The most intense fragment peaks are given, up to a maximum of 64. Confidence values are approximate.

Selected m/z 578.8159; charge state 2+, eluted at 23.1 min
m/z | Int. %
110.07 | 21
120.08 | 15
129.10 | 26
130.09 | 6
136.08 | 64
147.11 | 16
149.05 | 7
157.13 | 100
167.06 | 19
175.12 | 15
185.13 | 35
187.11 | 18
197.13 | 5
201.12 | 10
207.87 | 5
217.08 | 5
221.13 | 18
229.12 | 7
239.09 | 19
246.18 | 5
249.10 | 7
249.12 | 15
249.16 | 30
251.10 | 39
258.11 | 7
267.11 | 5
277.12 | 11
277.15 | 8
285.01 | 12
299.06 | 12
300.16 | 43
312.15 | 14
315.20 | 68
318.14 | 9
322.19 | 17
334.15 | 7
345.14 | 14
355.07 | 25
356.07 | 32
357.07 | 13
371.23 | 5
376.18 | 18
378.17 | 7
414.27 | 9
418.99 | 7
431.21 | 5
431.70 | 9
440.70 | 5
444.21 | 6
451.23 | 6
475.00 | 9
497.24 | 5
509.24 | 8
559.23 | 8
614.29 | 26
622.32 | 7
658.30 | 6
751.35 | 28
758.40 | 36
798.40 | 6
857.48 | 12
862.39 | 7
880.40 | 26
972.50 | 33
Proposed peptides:
1) AIDVSEQVPAK, 0.99
Theoretical neutral mass: 1155.6136 Da; Intensity explained: 38%; Backbone bonds with an ion: 6 of 10; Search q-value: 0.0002; Order taken from the database: A1-I2, S5-Q7, P9-A10
Interpreted peaks: 129.10 [y1-H2O] | 130.09 [y1-NH3] | 147.11 [y1] | 157.13 [a2] | 185.13 [b2] | 201.12 [y2-NH3] | 300.16 [b3] | 315.20 [y3] | 345.14 [int SEQ] | 414.27 [y4] | 444.21 [int VSEQ] | 758.40 [y7] | 857.48 [y8] | 972.50 [y9]

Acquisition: The peptides come from proteins digested with trypsin. Note that the data were acquired on Q Exactive with HCD fragmentation.